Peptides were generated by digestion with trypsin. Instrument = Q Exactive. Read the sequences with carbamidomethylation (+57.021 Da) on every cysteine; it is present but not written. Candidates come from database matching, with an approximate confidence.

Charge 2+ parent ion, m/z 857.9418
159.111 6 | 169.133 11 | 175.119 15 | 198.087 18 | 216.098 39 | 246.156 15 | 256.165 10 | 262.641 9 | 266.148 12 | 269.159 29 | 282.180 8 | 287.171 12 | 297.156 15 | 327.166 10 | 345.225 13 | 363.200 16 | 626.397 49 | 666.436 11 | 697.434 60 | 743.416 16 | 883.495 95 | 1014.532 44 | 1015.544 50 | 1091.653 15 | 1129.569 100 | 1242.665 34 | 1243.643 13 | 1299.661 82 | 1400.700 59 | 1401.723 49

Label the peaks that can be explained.
y1 +R (175.119); y2 +A (246.156); y3 +V (345.225); y6 +PLA (626.397); y7 +A (697.434); y9 +GE (883.495); y10 +M (1014.532); y11 +D (1129.569); y12 +I (1242.665); y13 +G (1299.661); y14 +T (1400.700); b3 +GAS (216.098); b3-H2O (198.087); b4-H2O (297.156); internal APL (282.180); y10 isotope (1015.544)

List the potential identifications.
  GASVTGIDMGEAPLAVAR [near certain, 99%]

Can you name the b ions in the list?
b3.

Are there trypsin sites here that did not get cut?
None.

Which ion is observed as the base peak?
The peak at m/z 1129.569 is the ion y11, which here means the last 11 residues (DMGEAPLAVAR), charge 1+.

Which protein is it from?
Ubiquinone biosynthesis O-methyltransferase (ubiG, Q9HZ63), residues 69 to 86.